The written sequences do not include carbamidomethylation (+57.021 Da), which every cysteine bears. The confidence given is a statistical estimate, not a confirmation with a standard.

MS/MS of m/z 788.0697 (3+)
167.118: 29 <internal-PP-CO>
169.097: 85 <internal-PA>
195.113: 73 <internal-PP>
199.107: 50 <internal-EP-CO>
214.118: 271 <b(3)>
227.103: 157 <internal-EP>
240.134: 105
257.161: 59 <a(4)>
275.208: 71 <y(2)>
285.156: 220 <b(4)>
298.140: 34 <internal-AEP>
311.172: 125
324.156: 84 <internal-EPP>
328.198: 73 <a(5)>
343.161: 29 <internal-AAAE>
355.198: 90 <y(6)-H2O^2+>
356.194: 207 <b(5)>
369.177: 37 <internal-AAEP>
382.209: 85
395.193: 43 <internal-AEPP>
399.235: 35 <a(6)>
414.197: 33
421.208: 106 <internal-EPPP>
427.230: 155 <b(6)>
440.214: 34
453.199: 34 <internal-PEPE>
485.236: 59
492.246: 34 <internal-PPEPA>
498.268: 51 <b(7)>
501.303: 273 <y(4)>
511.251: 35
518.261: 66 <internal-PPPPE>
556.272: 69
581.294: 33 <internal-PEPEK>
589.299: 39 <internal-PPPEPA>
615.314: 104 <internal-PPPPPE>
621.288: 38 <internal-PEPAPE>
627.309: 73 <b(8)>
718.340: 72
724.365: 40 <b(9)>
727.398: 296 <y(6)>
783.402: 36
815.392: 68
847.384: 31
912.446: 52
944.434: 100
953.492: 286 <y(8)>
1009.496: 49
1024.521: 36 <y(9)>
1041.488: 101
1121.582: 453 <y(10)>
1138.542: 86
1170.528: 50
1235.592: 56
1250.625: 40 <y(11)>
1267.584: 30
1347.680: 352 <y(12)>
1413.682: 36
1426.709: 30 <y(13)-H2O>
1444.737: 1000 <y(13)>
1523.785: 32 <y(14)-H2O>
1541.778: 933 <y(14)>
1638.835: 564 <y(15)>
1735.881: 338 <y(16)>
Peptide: AAAAAAAEPPPPPEPAPEPEPEKK
How sure: 99%
Other candidates: none
PTMs: none | Calculated monoisotopic mass: 2361.1852 Da | Intensity explained: 84% | Precursor neutral mass: 2361.187 Da | Stretches of unproven order: P17-E18, P19-E20, P21-E22

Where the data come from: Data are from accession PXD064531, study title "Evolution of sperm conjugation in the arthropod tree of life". Enzyme: trypsin. Acquisition instrument: Orbitrap Fusion Lumos.